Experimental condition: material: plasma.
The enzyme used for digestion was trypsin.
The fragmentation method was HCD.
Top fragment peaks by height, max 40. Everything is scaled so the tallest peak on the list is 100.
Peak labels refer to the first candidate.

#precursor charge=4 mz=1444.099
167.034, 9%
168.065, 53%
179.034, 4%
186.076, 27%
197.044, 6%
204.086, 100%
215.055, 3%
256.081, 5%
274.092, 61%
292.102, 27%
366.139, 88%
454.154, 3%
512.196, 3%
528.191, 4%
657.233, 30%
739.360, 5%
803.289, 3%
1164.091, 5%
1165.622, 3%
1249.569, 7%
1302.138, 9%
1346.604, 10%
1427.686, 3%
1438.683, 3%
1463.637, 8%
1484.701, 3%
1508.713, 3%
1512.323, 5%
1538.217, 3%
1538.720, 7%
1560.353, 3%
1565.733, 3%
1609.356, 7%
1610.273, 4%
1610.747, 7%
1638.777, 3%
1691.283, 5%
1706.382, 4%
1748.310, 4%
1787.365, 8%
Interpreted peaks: none
Candidate: no peptide assigned
Precursor neutral mass: 5772.367 Da